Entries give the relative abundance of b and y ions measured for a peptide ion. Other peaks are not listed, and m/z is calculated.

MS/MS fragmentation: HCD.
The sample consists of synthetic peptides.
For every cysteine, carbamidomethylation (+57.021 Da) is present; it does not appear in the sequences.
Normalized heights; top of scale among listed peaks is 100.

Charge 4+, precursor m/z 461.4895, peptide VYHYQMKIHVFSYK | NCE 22
  [722.376, 6] y11^2+
  [600.803, 28] b9^2+
  [581.961, 83] y13^3+
  [544.277, 17] y4
  [527.606, 100] y12^3+
  [481.920, 11] y11^3+
  [397.208, 11] y3
  [322.176, 11] y5^2+
  [263.139, 6] b2

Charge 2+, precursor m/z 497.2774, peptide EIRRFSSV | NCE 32
  [702.405, 1] b5
  [595.320, 9] y5
  [438.738, 46] b7^2+
  [432.756, 100] y7^2+
  [399.235, 3] b3
  [395.222, 7] b6^2+
  [376.214, 3] y6^2+
  [351.706, 4] b5^2+
  [292.150, 2] y3
  [278.172, 7] b4^2+
  [243.134, 2] b2
  [205.118, 22] y2
  [118.086, 16] y1

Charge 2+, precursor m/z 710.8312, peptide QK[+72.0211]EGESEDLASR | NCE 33
  [1292.596, 4] y11
  [1092.480, 100] y10
  [963.438, 27] y9
  [906.416, 4] y8
  [777.374, 22] y7
  [690.342, 65] y6
  [623.775, 2] b11^2+
  [580.259, 3] b10^2+
  [561.299, 9] y5
  [446.272, 12] y4
  [333.188, 4] y3
  [329.182, 7] b2
  [262.151, 5] y2
  [175.119, 31] y1

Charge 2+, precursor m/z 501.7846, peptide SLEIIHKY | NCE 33
  [915.530, 4] y7
  [821.488, 4] b7
  [802.446, 100] y6
  [693.393, 2] b6
  [673.403, 40] y5
  [560.319, 38] y4
  [556.334, 2] b5
  [458.269, 14] y7^2+
  [447.235, 74] y3
  [443.250, 10] b4
  [401.727, 8] y6^2+
  [337.205, 2] y5^2+
  [330.166, 40] b3
  [310.176, 49] y2
  [201.123, 83] b2
  [182.081, 20] y1

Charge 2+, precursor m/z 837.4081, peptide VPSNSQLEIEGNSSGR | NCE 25
  [1061.522, 17] y10
  [948.438, 33] y9
  [819.396, 33] y8
  [787.874, 100] y15^2+
  [706.311, 33] y7
  [577.269, 17] y6

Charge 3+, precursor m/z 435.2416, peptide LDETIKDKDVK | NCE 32
  [946.557, 5] y8
  [845.509, 10] y7
  [732.425, 28] y6
  [604.330, 20] y5
  [595.817, 71] y10^2+
  [538.303, 19] y9^2+
  [489.303, 13] y4
  [473.782, 16] y8^2+
  [459.209, 4] b4
  [423.258, 4] y7^2+
  [366.716, 4] y6^2+
  [361.208, 7] y3
  [358.161, 2] b3
  [246.181, 100] y2
  [229.118, 20] b2
  [147.113, 50] y1

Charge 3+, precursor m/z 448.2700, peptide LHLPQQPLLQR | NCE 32
  [754.457, 4] y6
  [717.404, 7] b6
  [626.398, 100] y5
  [589.346, 17] b5
  [529.346, 22] y4
  [461.287, 1] b4
  [416.262, 41] y3
  [364.234, 75] b3
  [359.206, 3] b6^2+
  [313.703, 15] y5^2+
  [303.178, 12] y2
  [295.176, 16] b5^2+
  [251.150, 32] b2
  [231.147, 6] b4^2+
  [175.119, 12] y1

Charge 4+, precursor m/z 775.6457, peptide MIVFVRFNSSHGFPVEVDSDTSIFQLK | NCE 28
  [1522.762, 6] b13
  [1318.672, 3] b11
  [1252.642, 3] y11
  [1226.584, 3] b22^2+
  [1153.573, 16] y10
  [1132.544, 16] b20^2+
  [1038.547, 19] y9
  [1031.514, 31] b18^2+
  [1007.549, 6] b8
  [974.001, 31] b17^2+
  [951.515, 28] y8
  [924.467, 100] b16^2+
  [859.945, 34] b15^2+
  [836.488, 28] y7
  [789.048, 6] b21^3+
  [761.885, 41] b13^2+
  [735.440, 44] y6
  [688.351, 12] b12^2+
  [648.408, 19] y5
  [640.323, 6] y17^3+
  [535.324, 41] y4
  [388.255, 9] y3
  [344.200, 6] b3
  [260.197, 12] y2
  [245.132, 19] b2
  [147.113, 22] y1

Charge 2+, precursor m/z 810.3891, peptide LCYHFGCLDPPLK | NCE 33
  [1166.476, 36] b9
  [1046.534, 8] y9
  [899.466, 7] y8
  [778.334, 4] b6
  [721.313, 9] b5
  [574.244, 13] b4
  [454.302, 100] y4
  [357.250, 14] y3
  [274.122, 8] b2
  [260.197, 4] y2
  [147.113, 13] y1

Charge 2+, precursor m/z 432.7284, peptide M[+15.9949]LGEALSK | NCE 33
  [717.414, 20] y7
  [604.330, 98] y6
  [547.309, 12] y5
  [418.266, 43] y4
  [347.229, 43] y3
  [261.127, 19] b2
  [234.145, 100] y2
  [147.113, 72] y1

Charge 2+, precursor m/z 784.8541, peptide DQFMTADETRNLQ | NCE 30
  [1422.632, 5] b12
  [1325.615, 21] y11
  [1309.548, 6] b11
  [1195.505, 3] b10
  [1178.547, 33] y10
  [1047.506, 64] y9
  [946.459, 39] y8
  [875.422, 30] y7
  [760.395, 15] y6
  [694.286, 1] b6
  [655.278, 1] b11^2+
  [631.352, 16] y5
  [623.249, 4] b5
  [530.305, 7] y4
  [522.202, 4] b4
  [391.161, 53] b3
  [260.160, 5] y2
  [244.093, 100] b2
  [147.076, 16] y1